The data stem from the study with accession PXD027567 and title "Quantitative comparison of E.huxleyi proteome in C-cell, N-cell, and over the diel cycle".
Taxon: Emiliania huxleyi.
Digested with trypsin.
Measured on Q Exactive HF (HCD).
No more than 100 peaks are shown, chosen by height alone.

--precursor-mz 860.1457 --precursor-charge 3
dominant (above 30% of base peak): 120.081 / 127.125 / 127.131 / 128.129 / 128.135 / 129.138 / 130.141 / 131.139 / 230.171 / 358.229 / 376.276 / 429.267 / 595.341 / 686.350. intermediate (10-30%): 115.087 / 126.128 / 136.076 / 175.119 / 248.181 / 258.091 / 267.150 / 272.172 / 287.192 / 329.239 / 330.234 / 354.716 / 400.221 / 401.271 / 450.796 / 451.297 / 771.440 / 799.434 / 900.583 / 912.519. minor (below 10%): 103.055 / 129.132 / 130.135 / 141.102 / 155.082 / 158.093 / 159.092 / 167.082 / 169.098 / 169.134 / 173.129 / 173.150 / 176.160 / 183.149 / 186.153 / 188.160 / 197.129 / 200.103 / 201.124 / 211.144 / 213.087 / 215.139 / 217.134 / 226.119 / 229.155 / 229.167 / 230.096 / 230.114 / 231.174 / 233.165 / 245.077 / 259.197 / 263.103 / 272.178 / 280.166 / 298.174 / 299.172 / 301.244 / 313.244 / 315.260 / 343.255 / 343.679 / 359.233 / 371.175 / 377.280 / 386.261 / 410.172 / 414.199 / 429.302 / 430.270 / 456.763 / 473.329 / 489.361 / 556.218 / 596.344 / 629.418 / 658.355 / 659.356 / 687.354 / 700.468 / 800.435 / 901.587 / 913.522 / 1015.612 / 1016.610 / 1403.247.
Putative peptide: (tmt)-GAAPC(cam)ILFFDEIDSIAK(tmt)PR (0.99)
Modifications: a TMT 6/10/11-plex tag on the N-terminus, carbamidomethylation on C5 and a TMT 6/10/11-plex tag on K17
Molecular formula: C112[13C]8H190N26[15N]2O32S
Theoretical neutral mass: 2577.4031 Da
Explained intensity: 72%
Protein's organism: Emiliania huxleyi
Neutral mass: 2577.415 Da
Peak labels: 230.171: cleaved tag, 429.267: b3, 120.081: F immonium, 130.141: tag reporter, 128.135: tag reporter, 128.129: tag reporter, 358.229: b2, 686.350: b5, 127.125: tag reporter, 127.131: tag reporter, 129.138: tag reporter, 131.139: tag reporter, 126.128: tag reporter, 450.796: y6(2+), 799.434: b6, 330.234: a2, 287.192: b1, 900.583: y6, 175.119: y1, 258.091: PC(cam) internal, 272.172: y2, 912.519: b7, 401.271: a3, 451.297: y6(2+) isotope, 771.440: a6, 658.355: a5, 1015.612: y7, 430.270: b3 isotope, 429.302: AK(tmt) internal, 800.435: b6 isotope, 130.135: tag reporter, 700.468: y4, 169.098: AP internal, 141.102: AP-CO internal, 687.354: b5 isotope, 129.132: tag reporter, 201.124: SI internal, 173.129: SI-CO internal, 245.077: DE internal, 629.418: SIAK(tmt) internal, 371.175: PC(cam)I internal, 901.587: y6 isotope, 263.103: FD internal, 659.356: a5 isotope, 158.093: y1-NH3, 231.174: cleaved tag isotope, 230.096: PC(cam)-CO internal, 359.233: b2 isotope, 913.522: b7 isotope, 259.197: a1, 410.172: FFD internal, 1016.610: y7 isotope